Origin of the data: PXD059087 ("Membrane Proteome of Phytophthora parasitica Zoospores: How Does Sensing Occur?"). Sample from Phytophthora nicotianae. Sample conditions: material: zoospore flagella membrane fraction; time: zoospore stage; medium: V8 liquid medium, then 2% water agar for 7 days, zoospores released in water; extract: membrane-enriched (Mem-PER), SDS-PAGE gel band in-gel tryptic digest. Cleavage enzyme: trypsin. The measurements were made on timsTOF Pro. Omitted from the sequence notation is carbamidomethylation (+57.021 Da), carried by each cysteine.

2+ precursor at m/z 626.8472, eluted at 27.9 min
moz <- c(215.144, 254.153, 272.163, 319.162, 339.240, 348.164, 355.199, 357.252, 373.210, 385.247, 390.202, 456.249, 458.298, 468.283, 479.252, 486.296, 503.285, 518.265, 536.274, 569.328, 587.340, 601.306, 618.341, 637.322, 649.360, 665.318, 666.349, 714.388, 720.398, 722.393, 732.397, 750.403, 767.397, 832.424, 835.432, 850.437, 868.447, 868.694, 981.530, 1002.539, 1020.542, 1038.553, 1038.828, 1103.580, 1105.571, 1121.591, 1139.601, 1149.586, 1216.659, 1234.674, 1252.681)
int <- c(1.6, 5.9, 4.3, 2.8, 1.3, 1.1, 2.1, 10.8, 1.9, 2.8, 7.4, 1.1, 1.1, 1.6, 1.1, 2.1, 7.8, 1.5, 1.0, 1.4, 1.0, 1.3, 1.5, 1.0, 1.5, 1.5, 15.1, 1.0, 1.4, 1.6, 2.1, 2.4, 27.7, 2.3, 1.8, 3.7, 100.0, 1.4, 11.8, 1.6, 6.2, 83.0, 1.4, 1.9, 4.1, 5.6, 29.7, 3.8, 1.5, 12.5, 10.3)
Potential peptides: {"LTGITTYLADGK": 0.99}
Calculated monoisotopic mass: 1251.6711 Da; Mass error: +7.0 ppm; Share of listed intensity explained: 87%; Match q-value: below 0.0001; Residues whose order the peaks leave open: D10-K12
Peaks accounted for:
  254.153 b(3)-H2O
  272.163 b(3)
  319.162 y(3)
  357.252 a(4)
  373.210 internal-TGIT
  385.247 b(4)
  390.202 y(4)
  458.298 a(5)
  468.283 b(5)-H2O
  479.252 internal-ITTY
  486.296 b(5)
  503.285 y(5)
  569.328 b(6)-H2O
  587.340 b(6)
  666.349 y(6)
  732.397 b(7)-H2O
  750.403 b(7)
  767.397 y(7)
  850.437 y(8)-H2O
  868.447 y(8)
  981.530 y(9)
  1020.542 y(10)-H2O
  1038.553 y(10)
  1121.591 y(11)-H2O
  1139.601 y(11)
  1252.681 parent